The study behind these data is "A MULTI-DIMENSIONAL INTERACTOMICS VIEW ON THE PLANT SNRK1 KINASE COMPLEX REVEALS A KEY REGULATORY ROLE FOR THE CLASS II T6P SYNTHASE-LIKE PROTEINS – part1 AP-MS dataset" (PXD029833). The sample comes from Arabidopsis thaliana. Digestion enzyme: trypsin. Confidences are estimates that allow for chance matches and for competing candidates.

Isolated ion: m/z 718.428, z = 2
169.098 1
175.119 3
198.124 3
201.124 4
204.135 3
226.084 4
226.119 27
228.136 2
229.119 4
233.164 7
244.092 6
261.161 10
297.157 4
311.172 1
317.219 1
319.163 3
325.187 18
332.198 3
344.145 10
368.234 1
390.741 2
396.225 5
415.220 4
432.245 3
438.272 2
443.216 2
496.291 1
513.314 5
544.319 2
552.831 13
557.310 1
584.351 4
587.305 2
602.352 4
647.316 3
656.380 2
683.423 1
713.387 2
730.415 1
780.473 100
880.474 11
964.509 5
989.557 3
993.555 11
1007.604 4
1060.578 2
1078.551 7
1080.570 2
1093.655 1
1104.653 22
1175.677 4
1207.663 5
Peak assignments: y1 +R (175.12); y4 +PLQ (513.31); y5 +A (584.35); y6 +V (683.42); y7 +P (780.47); y7++ (390.74); y9 +QV (1007.60); y10 +P (1104.65); y10++ (552.83); b2 +LF (261.16); b3 +A (332.20); b5 +PQ (557.31); b6 +V (656.38); y4-NH3 (496.29); y10-NH3++ (544.32); a2 (233.16); internal-AP (169.10); internal-PQ-CO (198.12); internal-PQ (226.12); internal-QV (228.14); internal-APQ (297.16); internal-PQV (325.19); internal-APQV (396.23)
Interpretation: LFAPQVPVAPLQR
Estimated confidence: 99%
Calculated mass: 1434.8347 Da | Share of listed intensity explained: 69% | Bond coverage: 9 of 12 | Residues the ladder does not order: L1-F2, P10-Q12